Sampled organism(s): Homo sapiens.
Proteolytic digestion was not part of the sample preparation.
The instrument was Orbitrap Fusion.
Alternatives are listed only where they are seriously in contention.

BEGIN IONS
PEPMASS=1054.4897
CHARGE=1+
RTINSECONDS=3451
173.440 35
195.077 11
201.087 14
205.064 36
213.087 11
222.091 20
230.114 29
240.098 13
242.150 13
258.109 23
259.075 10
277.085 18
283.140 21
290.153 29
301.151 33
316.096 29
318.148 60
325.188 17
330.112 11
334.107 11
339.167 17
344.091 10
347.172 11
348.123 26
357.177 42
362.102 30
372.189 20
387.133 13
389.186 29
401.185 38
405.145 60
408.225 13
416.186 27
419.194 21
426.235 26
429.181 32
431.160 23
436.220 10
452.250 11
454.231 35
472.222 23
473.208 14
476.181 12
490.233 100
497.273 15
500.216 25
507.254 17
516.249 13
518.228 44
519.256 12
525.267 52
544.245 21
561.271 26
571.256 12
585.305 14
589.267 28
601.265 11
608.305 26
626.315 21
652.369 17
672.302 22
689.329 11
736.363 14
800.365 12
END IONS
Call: AEM[Oxidation]GLATQAF [99%]
Modified residues: oxidation on M3
Chemical formula: C45H71N11O16S
Calculated monoisotopic mass: 1053.4801 Da
Source protein: Protein transport protein Sec16A (SEC16A, O15027)
Marked peaks: b2 = 201.09, b3 = 348.12, b4 = 405.15, b5 = 518.23, b6 = 589.27, y3-H2O = 347.17, y5-H2O = 519.26, b5-CH4SO = 454.23, b5-H2O = 500.22, b6-CH4SO = 525.27, b6-H2O = 571.26, b7-CH4SO = 626.32, b7-H2O = 672.30, b8-H2O = 800.37, a5 = 490.23, a6 = 561.27